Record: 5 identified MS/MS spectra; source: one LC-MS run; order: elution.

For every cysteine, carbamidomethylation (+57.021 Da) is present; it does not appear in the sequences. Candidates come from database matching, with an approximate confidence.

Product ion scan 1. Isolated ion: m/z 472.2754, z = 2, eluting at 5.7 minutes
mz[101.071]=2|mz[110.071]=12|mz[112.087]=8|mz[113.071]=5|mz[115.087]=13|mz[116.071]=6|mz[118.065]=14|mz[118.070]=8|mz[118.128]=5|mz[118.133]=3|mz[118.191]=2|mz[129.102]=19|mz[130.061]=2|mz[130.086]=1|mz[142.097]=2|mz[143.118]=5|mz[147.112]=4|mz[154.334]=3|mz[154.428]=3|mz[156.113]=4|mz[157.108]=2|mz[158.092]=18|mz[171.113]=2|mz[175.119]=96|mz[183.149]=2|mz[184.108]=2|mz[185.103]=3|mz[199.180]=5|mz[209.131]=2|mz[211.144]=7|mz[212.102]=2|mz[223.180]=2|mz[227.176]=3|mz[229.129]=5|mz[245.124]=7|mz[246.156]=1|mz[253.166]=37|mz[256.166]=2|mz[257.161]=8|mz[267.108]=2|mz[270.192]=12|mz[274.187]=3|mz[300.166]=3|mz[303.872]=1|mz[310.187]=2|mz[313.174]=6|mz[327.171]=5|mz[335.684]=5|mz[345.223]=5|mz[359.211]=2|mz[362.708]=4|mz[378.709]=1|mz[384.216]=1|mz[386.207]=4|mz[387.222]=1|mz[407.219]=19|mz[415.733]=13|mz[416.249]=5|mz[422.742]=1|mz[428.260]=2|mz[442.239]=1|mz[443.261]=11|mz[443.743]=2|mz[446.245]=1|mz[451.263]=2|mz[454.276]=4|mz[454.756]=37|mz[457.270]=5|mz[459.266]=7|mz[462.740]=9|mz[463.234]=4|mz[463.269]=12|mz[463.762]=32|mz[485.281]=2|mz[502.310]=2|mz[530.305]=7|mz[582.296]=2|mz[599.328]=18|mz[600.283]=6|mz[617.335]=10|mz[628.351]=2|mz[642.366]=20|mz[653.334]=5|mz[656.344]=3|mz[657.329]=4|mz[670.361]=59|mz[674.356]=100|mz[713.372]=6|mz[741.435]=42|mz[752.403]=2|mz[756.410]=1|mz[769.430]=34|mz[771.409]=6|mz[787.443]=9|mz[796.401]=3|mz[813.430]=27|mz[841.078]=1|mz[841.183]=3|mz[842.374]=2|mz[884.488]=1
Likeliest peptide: LRGSANAVR
Certainty: 99%
Not ruled out: -
Calculated mass: 942.5359 Da
Matched peaks:
112.087 immonium R-NH3
143.118 internal AV-CO
157.108 y1-H2O
158.092 y1-NH3
171.113 internal AV
175.119 y1
253.166 b2-NH3
257.161 y2-NH3
270.192 b2
274.187 y2
300.166 b6^2+
310.187 b3-NH3
327.171 b7-NH3^2+
335.684 b7^2+
345.223 y3
407.219 y8-NH3^2+
415.733 y8^2+
442.239 y4-NH3
459.266 y4
463.269 precursor-H2O^2+
463.762 precursor-NH3^2+
485.281 b5
530.305 y5
582.296 b6-NH3
599.328 b6
617.335 y6
642.366 a7
653.334 b7-NH3
656.344 y7-H2O
657.329 y7-NH3
670.361 b7
674.356 y7
741.435 a8
752.403 b8-NH3
769.430 b8
813.430 y8-NH3

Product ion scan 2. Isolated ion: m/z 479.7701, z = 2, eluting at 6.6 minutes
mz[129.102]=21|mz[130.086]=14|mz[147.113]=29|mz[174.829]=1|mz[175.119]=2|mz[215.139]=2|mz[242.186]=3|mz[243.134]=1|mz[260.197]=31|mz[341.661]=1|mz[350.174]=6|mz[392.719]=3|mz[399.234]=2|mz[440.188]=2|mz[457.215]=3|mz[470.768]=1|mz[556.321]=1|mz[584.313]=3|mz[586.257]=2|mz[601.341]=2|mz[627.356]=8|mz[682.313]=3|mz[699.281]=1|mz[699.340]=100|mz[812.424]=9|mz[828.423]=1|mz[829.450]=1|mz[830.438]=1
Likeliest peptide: LERGQDIK
Certainty: 99%
Not ruled out: -
Calculated mass: 957.5243 Da
Matched peaks:
129.102 y1-H2O
130.086 y1-NH3
147.113 y1
215.139 a2
242.186 y2-H2O
243.134 b2
260.197 y2
341.661 b6-NH3^2+
350.174 b6^2+
399.234 b3
457.215 internal RGQD
470.768 precursor-H2O^2+
556.321 a5
584.313 b5
682.313 b6-NH3
699.340 b6
812.424 b7
828.423 y7-NH3

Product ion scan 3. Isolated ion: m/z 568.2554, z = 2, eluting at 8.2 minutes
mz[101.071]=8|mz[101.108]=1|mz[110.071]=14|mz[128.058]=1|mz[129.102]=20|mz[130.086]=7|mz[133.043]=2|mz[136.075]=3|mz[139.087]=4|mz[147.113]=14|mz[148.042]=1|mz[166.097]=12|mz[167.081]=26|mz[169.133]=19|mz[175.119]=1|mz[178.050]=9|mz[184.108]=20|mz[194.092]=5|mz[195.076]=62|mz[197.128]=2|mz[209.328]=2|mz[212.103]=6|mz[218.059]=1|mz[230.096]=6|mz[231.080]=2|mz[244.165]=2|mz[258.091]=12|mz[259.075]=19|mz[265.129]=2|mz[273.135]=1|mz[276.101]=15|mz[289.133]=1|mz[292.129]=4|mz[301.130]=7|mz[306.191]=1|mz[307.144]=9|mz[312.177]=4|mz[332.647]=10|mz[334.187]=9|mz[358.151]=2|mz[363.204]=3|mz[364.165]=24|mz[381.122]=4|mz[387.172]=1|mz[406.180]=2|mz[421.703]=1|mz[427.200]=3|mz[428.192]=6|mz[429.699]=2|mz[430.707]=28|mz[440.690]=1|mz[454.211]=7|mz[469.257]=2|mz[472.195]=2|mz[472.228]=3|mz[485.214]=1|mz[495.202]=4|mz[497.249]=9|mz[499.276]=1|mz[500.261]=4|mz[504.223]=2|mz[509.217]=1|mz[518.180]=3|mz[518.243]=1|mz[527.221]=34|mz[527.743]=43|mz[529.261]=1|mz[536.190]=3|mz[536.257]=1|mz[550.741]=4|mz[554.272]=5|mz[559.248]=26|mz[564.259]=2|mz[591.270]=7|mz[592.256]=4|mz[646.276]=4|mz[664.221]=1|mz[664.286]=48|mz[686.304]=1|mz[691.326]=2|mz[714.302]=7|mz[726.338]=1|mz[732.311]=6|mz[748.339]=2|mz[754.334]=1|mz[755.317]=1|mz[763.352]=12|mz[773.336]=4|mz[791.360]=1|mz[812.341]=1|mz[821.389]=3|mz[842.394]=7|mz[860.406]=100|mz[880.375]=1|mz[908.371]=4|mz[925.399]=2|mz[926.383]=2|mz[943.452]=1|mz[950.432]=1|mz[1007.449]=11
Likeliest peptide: QM(+15.99)PVHYGCK
Certainty: 99%
Not ruled out: -
Calculated mass: 1134.4950 Da
Matched peaks:
101.071 a1
101.108 immonium K
110.071 immonium H
129.102 y1-H2O
130.086 y1-NH3
133.043 immonium C(cam)
136.075 immonium Y
147.113 y1
169.133 internal PV-CO
197.128 internal PV
212.103 b2-CH4SO
218.059 internal GC
258.091 b2-H2O
259.075 b2-NH3
273.135 internal HY-CO
276.101 b2
289.133 y2-H2O
301.130 internal HY
307.144 y2
332.647 y5^2+
334.187 internal PVH
358.151 internal HYG
364.165 y3
381.122 internal YGC
406.180 b7-H2O^2+
430.707 y7^2+
454.211 b4-H2O
472.228 y8-CH4SO^2+
495.202 b8^2+
497.249 internal PVHY
504.223 y8^2+
509.217 y4-H2O
518.180 internal HYGC
536.257 precursor-CH4SO^2+
554.272 internal PVHYG
559.248 precursor-H2O^2+
591.270 b5-H2O
592.256 b5-NH3
664.286 y5
714.302 internal PVHYGC
754.334 b6-H2O
755.317 b6-NH3
763.352 y6
812.341 b7-NH3
860.406 y7
925.399 b8-CH4SO
1007.449 y8

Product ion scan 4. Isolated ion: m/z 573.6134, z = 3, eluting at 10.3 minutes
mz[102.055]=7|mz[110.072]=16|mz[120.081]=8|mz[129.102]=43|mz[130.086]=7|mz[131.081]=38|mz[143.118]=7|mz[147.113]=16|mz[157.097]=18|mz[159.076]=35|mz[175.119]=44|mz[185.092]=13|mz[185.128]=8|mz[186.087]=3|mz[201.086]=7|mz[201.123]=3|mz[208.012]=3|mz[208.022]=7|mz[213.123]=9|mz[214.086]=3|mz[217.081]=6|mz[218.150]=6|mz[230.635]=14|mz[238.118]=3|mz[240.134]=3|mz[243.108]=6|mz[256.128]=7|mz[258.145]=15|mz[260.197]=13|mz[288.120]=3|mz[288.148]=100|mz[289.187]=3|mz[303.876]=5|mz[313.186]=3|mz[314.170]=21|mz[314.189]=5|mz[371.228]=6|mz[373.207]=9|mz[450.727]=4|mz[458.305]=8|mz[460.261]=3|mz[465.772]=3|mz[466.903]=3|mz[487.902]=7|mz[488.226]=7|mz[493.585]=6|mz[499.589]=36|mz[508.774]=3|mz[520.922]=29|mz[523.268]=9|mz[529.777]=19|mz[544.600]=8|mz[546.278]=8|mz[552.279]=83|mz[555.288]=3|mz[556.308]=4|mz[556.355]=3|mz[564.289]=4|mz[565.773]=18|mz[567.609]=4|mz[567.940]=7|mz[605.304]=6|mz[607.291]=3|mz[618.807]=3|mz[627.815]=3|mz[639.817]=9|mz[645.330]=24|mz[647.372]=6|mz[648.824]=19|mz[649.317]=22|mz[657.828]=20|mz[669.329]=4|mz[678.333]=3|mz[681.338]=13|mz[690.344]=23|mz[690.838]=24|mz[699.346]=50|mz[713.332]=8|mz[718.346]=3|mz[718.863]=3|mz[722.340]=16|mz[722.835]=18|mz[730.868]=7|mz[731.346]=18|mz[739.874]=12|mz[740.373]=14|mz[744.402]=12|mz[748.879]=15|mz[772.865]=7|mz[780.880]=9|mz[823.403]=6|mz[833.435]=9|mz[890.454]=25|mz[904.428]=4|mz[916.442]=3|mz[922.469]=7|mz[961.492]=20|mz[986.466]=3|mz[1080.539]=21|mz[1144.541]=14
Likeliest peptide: SAVM(+15.99)SGNRPLDDRER
Certainty: 99%
Not ruled out: -
Calculated mass: 1717.8166 Da
Matched peaks:
102.055 immonium E
131.081 a2
159.076 b2
175.119 y1
230.635 y3^2+
240.134 b3-H2O
258.145 b3
288.148 y4^2+
450.727 y7^2+
460.261 y3
487.902 y12^3+
520.922 y13^3+
544.600 y14^3+
552.279 precursor-CH4SO^3+
567.609 precursor-H2O^3+
567.940 precursor-NH3^3+
605.304 y10-H2O^2+
648.824 y11-H2O^2+
649.317 y11-NH3^2+
657.828 y11^2+
699.346 y12-CH4SO^2+
722.340 y12-H2O^2+
722.835 y12-NH3^2+
731.346 y12^2+
748.879 y13-CH4SO^2+
772.865 b14^2+
780.880 y13^2+
1080.539 b11-CH4SO
1144.541 b11

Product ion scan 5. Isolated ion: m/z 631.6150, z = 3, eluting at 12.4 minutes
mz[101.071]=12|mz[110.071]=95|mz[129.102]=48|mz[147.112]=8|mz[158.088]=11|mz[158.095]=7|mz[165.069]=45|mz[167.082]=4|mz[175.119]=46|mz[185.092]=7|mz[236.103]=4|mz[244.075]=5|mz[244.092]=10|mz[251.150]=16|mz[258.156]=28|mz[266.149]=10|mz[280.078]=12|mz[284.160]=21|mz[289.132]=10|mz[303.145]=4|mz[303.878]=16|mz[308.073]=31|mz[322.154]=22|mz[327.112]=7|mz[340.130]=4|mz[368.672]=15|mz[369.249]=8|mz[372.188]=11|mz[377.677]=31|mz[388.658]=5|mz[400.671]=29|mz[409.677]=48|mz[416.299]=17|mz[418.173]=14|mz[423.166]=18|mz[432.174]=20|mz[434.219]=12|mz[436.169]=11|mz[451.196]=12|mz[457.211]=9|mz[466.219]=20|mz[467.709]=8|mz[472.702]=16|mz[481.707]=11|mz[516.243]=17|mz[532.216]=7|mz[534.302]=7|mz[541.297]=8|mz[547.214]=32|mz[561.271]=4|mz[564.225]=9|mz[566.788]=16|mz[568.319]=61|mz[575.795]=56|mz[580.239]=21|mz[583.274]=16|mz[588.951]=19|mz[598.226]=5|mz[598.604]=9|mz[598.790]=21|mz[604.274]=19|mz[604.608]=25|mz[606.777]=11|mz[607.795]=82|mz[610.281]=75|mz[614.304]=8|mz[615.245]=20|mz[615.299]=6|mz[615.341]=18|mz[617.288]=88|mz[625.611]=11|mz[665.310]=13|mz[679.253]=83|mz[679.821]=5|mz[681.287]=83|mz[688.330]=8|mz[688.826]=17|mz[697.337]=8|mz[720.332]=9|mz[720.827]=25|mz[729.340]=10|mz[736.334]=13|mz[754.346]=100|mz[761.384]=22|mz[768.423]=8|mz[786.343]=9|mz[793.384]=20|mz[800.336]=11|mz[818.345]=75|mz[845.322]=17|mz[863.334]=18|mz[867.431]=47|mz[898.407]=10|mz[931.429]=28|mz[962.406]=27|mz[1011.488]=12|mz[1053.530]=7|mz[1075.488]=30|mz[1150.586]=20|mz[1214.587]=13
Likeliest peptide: M(+15.99)CKQDPSVLHTEEM(+15.99)R
Certainty: 99%
Not ruled out: -
Calculated mass: 1891.8227 Da
Matched peaks:
101.071 immonium Q
110.071 immonium H
167.082 internal PS-H2O
175.119 y1
185.092 internal PS
244.075 b2-CH4SO
244.092 internal QD
251.150 internal LH
258.156 y2-CH4SO
266.149 internal PSV-H2O
280.078 a2
284.160 internal PSV
289.132 internal CK
308.073 b2
322.154 y2
340.130 b5^2+
372.188 internal KQD
377.677 y6-CH4SO^2+
388.658 b6^2+
400.671 y6-H2O^2+
409.677 y6^2+
423.166 b7-H2O^2+
432.174 b7^2+
434.219 y7-CH4SO^2+
436.169 b3
451.196 y3
457.211 y7-H2O^2+
466.219 y7^2+
472.702 b8-H2O^2+
481.707 b8^2+
516.243 y4-CH4SO
532.216 internal CKQD
534.302 internal PSVLH
564.225 b4
575.795 y10-CH4SO^2+
580.239 y4
598.790 y10-H2O^2+
606.777 b10^2+
607.795 y10^2+
610.281 precursor-CH4SO^3+
617.288 y5-CH4SO
625.611 precursor-H2O^3+
665.310 y11^2+
679.253 b5
681.287 y5
697.337 y12-CH4SO^2+
720.332 y12-H2O^2+
720.827 y12-NH3^2+
729.340 y12^2+
754.346 y6-CH4SO
761.384 y13-CH4SO^2+
786.343 b13^2+
793.384 y13^2+
800.336 y6-H2O
818.345 y6
845.322 b7-H2O
863.334 b7
867.431 y7-CH4SO
898.407 b8-CH4SO
931.429 y7
962.406 b8
1011.488 b9-CH4SO
1053.530 y9-CH4SO
1075.488 b9
1150.586 y10-CH4SO
1214.587 y10

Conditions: Origin (species): Homo sapiens. The sample: material: right atrium biopsy; clinical group: mitral valve regurgitation; fraction: 7. The proteins were cleaved with trypsin. MS2 spectra: HCD, acquired on Q Exactive.